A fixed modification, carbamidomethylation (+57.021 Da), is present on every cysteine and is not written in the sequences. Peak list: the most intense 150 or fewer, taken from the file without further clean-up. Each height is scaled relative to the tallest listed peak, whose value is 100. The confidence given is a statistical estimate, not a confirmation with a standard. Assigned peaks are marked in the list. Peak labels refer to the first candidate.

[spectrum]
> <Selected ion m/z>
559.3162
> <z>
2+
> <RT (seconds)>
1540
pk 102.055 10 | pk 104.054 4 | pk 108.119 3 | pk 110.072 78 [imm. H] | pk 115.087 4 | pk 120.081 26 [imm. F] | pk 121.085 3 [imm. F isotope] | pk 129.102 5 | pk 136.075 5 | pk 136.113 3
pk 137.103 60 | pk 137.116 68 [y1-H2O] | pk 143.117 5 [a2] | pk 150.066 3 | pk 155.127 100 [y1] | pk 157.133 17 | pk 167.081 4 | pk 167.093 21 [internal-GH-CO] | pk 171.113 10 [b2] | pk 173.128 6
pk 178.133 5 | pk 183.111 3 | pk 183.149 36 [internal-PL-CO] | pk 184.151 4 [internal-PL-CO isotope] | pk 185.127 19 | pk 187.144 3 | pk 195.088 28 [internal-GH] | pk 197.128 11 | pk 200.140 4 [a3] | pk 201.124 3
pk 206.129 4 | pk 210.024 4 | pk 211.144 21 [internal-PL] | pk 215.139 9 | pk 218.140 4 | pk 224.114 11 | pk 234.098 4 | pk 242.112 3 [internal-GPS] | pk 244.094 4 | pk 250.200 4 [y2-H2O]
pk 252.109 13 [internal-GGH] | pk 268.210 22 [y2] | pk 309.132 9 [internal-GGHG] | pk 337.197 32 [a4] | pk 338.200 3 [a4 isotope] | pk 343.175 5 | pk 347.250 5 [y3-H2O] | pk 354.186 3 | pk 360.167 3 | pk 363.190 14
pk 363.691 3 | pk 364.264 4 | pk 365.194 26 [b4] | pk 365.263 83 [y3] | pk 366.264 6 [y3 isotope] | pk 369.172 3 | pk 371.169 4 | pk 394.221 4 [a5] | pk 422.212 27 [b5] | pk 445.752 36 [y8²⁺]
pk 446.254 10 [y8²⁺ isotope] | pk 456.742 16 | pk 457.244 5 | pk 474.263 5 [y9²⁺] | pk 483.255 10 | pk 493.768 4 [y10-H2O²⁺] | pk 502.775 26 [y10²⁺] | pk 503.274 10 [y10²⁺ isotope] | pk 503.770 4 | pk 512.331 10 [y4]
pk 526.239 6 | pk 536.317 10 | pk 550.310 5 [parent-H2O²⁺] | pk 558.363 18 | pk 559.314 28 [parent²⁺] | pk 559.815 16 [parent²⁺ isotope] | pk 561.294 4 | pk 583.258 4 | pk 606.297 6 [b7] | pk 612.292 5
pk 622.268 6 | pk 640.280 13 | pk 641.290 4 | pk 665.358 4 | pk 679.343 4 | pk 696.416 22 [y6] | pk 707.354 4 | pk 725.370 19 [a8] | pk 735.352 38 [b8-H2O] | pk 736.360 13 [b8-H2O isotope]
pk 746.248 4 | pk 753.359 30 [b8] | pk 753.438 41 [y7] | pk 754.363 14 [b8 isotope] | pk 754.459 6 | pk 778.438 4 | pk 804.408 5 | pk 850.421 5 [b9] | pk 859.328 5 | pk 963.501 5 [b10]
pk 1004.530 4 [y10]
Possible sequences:
  LGGHGPSFPLK(+8) | confident
PTMs: a heavy SILAC label on K11; Error: +0.6 ppm; Intensity explained: 72%; Bonds covered: 9 of 10; Protein: X-ray repair cross-complementing protein 5 (XRCC5, P13010); Precursor neutral mass: 1116.618 Da; Order taken from the database: P6-S7

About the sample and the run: The sample was sourced from Homo sapiens. The sample: strain: HEK293T; material: nuclear extract pull-down; extract: mononucleosome pull-down, in-gel digest; bait: H2AK119ub1 mononucleosome and unmodified H2A mononucleosome mixed. enzyme=trypsin. Spectra were acquired by HCD fragmentation; the instrument was Q Exactive.